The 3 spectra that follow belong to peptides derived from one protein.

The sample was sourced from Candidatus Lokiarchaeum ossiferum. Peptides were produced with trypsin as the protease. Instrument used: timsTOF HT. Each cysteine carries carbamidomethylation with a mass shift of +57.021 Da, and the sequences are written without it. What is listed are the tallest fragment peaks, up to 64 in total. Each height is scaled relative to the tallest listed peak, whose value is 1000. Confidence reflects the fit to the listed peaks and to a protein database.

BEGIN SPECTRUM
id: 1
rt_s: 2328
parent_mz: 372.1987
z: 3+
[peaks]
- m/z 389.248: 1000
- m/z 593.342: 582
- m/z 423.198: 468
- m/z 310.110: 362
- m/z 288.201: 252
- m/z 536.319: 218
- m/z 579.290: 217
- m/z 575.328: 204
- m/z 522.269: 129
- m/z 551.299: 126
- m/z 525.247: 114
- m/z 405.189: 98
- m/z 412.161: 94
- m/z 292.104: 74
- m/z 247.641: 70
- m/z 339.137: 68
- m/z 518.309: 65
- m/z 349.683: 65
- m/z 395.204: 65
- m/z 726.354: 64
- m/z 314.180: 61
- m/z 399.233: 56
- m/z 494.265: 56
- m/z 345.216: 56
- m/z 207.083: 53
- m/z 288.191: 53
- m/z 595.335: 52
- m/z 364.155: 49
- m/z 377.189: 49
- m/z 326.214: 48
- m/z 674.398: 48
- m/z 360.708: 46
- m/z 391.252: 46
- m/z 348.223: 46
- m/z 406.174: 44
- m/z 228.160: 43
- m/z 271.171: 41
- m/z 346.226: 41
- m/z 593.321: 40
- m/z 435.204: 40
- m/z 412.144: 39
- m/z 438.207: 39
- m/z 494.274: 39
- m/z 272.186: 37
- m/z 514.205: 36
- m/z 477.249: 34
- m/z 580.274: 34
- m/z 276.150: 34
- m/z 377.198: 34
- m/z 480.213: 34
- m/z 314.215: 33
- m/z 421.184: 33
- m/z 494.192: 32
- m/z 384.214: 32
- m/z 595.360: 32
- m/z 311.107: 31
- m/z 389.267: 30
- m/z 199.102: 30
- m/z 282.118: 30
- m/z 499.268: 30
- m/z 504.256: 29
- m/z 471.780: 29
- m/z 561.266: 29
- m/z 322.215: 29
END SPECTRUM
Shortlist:
- GDHLVGFTLR [strong]
Fragment annotation: 282.118 [a(3)] | 288.201 [y(2)] | 292.104 [b(3)-18] | 310.110 [b(3)] | 389.248 [y(3)] | 395.204 [a(4)] | 405.189 [b(4)-18] | 423.198 [b(4)] | 471.780 [y(8)^2] | 494.274 [a(5)] | 504.256 [b(5)-18] | 518.309 [y(4)-18] | 522.269 [b(5)] | 536.319 [y(4)] | 575.328 [y(5)-18] | 579.290 [b(6)] | 593.342 [y(5)] | 674.398 [y(6)-18] | 726.354 [b(7)]

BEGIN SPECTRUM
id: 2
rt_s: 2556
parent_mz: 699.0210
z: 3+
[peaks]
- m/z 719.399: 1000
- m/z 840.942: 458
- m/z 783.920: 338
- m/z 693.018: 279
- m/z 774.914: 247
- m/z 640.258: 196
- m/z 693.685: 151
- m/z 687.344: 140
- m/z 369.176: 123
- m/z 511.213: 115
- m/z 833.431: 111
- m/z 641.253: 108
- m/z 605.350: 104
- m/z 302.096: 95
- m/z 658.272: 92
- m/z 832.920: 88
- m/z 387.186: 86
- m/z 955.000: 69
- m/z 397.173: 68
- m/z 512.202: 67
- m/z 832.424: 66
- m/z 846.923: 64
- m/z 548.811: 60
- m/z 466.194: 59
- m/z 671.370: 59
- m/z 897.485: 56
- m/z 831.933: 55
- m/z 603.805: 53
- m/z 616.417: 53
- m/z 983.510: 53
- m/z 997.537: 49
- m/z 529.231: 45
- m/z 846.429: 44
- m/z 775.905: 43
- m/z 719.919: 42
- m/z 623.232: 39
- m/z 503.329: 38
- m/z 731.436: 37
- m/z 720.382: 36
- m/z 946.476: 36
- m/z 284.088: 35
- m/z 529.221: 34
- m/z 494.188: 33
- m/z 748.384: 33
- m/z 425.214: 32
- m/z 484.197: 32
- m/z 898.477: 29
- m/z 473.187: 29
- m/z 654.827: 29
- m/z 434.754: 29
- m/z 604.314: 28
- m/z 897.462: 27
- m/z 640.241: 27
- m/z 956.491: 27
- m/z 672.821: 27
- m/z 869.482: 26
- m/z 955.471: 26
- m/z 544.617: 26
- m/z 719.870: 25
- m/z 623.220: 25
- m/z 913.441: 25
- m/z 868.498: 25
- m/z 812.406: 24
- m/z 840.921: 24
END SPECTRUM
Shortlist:
- EGDLNEPMLVEHDLSIRK [very strong]
Fragment annotation: 284.088 [b(3)-18] | 302.096 [b(3)] | 397.173 [b(4)-18] | 434.754 [y(7)^2] | 503.329 [y(4)] | 511.213 [b(5)-18] | 512.202 [b(5)-17] | 529.221 [b(5)] | 548.811 [y(9)^2] | 605.350 [y(10)^2] | 616.417 [y(5)] | 640.258 [b(6)-18] | 641.253 [b(6)-17] | 658.272 [b(6)] | 693.018 [prec-18^3] | 719.399 [y(12)^2] | 731.436 [y(6)] | 774.914 [y(13)-18^2] | 783.920 [y(13)^2] | 831.933 [y(14)-18^2] | 832.424 [y(14)-17^2] | 832.920 [y(14)-17^2 isotope] | 840.942 [y(14)^2] | 868.498 [y(7)] | 897.485 [y(15)^2] | 946.476 [y(16)-17^2] | 955.000 [y(16)^2] | 983.510 [y(17)^2] | 997.537 [y(8)]

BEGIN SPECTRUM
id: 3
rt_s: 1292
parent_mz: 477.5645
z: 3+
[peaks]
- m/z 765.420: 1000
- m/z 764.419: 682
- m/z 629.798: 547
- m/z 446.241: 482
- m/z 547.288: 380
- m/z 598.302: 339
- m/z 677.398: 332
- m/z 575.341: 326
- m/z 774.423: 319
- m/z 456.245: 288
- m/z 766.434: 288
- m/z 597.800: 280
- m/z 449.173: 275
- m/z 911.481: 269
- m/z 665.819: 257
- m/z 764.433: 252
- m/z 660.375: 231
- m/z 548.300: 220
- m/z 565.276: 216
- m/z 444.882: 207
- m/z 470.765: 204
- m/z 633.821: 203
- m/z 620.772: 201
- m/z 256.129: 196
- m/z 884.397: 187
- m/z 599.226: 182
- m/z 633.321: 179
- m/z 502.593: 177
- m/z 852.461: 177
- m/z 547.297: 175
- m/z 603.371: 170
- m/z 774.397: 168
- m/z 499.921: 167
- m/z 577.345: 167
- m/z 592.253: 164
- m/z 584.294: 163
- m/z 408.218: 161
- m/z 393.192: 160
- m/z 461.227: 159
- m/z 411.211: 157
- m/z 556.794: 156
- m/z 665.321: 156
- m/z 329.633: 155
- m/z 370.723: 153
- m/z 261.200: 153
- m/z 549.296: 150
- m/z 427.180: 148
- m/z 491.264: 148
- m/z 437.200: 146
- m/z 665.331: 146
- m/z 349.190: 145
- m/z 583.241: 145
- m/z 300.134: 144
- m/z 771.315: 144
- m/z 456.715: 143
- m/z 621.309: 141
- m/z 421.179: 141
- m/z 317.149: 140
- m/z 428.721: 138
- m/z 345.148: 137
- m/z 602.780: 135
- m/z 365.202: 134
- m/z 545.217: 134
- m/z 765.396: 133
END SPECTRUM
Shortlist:
- TAM(ox)EAHNITPMAK [very strong]
Fragment annotation: 256.129 [b(3)-64] | 349.190 [y(3)] | 421.179 [a(4)] | 446.241 [y(4)] | 449.173 [b(4)] | 456.245 [y(8)^2] | 547.288 [y(5)] | 597.800 [y(11)-64^2] | 598.302 [y(11)-64^2 isotope] | 629.798 [y(11)^2] | 633.321 [y(12)-64^2] | 633.821 [y(12)-64^2 isotope] | 660.375 [y(6)] | 665.321 [y(12)^2] | 771.315 [b(7)] | 774.423 [y(7)] | 884.397 [b(8)] | 911.481 [y(8)]

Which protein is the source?
3-ketoacyl-CoA thiolase (NEF87_001314, A0ABY6HRC0).

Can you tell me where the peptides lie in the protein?
GDHLVGFTLR (35-44), EGDLNEPMLVEHDLSIRK (224-241), TAMEAHNITPMAK (305-317).

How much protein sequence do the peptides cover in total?
Sequence coverage is 9% (41 of 437 residues).